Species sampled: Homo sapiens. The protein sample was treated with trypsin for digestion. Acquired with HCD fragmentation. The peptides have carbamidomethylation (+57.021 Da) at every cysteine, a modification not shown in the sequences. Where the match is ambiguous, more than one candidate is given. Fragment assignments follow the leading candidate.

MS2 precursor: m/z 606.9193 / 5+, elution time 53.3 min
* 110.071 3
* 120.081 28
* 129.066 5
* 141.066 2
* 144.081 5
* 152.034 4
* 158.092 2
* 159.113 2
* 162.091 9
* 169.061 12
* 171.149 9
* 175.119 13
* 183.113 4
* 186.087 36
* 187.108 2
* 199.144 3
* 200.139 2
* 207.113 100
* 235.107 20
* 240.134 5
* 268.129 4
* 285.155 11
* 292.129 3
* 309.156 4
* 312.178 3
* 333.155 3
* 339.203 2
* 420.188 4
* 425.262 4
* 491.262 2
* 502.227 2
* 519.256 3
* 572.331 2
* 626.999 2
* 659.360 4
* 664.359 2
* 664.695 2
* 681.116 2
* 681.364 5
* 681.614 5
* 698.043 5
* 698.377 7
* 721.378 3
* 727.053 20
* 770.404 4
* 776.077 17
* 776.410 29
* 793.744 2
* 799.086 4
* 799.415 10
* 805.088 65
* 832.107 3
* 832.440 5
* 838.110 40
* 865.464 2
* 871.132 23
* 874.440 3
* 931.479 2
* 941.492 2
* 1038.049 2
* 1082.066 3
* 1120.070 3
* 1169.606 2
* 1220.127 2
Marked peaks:
y1+ 175.119
y2+ 312.178
y3+ 425.262
y4+ 572.331
y5+ 659.360
y8+ 941.492
y16+++ 664.359
y17+++ 698.043
y18+++ 727.053
y19+++ 776.077
y20+++ 805.088
y21+++ 838.110
y22+++ 871.132
b2+ 235.107
b3+ 292.129
b4+ 420.188
b5+ 519.256
y1-NH3+ 158.092
y14-NH3++ 874.440
y17-NH3++ 1038.049
b5-NH3+ 502.227
a2+ 207.113
a5+ 491.262
int VS-CO 159.113
int VV-CO 171.149
int GQ 186.087
int VS 187.108
int VV 199.144
int GQV 285.155
int FGQ 333.155
immonium H 110.071
immonium F 120.081
y16+++ isotope 664.695
y17+++ isotope 698.377
y19+++ isotope 776.410
ID: SFGQVVSFSTLIMWRRGHGPQSFIHR (99%)
Modifications: none
Molecular formula: C138H208N42O34S
Monoisotopic mass: 3029.5559 Da
From protein: Testis-specific Y-encoded-like protein 6 (TSPYL6, Q8N831)
Organism: Homo sapiens
Observed mass: 3029.560 Da
Stretches of unproven order: S1-F2, L11-H18, G19-Q21